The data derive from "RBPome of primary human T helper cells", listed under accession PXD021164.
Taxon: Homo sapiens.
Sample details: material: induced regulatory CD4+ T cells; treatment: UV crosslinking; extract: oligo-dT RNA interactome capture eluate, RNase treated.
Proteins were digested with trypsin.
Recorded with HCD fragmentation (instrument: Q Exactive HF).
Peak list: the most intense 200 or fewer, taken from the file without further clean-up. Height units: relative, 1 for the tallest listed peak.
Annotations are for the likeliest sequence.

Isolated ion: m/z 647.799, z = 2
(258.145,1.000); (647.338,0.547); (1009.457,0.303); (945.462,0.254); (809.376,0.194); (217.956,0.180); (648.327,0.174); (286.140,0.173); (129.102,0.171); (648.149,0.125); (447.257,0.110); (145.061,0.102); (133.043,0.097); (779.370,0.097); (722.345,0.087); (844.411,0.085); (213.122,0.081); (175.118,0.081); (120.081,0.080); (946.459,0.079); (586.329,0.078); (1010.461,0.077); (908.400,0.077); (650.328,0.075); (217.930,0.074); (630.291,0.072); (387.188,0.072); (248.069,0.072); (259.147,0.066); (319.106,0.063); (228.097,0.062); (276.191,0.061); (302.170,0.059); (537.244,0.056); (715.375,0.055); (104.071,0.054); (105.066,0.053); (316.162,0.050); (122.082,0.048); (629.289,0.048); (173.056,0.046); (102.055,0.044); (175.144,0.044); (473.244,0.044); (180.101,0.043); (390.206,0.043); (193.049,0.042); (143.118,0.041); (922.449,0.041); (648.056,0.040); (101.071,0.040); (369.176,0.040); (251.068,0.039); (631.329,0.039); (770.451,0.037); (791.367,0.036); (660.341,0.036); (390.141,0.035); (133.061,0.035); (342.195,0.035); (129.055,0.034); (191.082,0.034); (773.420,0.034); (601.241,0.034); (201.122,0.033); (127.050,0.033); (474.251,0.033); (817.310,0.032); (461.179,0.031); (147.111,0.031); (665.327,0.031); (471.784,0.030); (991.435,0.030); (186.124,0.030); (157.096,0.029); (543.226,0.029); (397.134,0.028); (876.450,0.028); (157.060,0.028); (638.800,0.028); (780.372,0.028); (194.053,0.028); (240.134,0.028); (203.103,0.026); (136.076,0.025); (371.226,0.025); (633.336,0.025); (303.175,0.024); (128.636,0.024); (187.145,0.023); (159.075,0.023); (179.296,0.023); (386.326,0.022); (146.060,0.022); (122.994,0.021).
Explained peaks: {"175.118": "y1", "390.206": "y4", "537.244": "y5", "650.328": "y6", "779.370": "y7", "908.400": "y8", "1009.457": "y9", "173.056": "b1", "286.140": "b2", "387.188": "b3", "473.244": "y5-CH4SO", "586.329": "y6-CH4SO", "715.375": "y7-CH4SO", "844.411": "y8-CH4SO", "945.462": "y9-CH4SO", "991.435": "y9-H2O", "369.176": "b3-H2O", "145.061": "a1", "258.145": "a2", "638.800": "parent-H2O++", "102.055": "E immonium", "259.147": "a2 13C", "780.372": "y7 13C", "946.459": "y9-CH4SO 13C", "1010.461": "y9 13C"}
Ranking: {"[Carbamidomethyl]-DITEEIM[Oxidation]SGAR": 0.70, "D[Carbamidomethyl]ITEEIM[Oxidation]SGAR": 0.15}
Protein match: Eukaryotic translation initiation factor 4 gamma 1 (EIF4G1, Q04637)
Position in protein: 191-201
Taxon: Homo sapiens
Observed mass: 1293.583 Da